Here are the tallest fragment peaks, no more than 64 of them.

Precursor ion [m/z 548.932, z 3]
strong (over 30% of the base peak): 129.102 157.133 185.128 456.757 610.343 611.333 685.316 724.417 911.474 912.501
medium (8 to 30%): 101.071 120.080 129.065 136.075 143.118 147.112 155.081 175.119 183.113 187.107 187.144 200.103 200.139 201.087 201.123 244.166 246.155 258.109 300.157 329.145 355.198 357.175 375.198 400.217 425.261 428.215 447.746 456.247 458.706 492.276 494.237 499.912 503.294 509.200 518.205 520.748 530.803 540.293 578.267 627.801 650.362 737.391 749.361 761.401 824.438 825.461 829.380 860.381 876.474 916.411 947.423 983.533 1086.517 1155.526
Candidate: FKDVDESSSFKEAR 0.99
Modified residues: none; Formula: C71H109N19O26; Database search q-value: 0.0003; Precursor neutral mass: 1643.774 Da; Order taken from the database: E6-S8
Peak labels:
y12²⁺ 685.316
y10²⁺ 578.267
F immonium 120.080
y1 175.119
y10 1155.526
y13²⁺ 749.361
y2 246.155
y6 737.391
y13³⁺ 499.912
y11²⁺ 627.801
y5 650.362
y3 375.198
y4 503.294
y9²⁺ 520.748

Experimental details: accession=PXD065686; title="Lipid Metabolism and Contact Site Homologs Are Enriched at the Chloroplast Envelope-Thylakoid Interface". Material from Lathyrus oleraceus was analysed. Conditions of this sample: material: chloroplast membrane fraction; extract: sucrose gradient membrane fraction, in-gel tryptic digest. Cleaved with trypsin. Instrument for these spectra: Orbitrap Eclipse.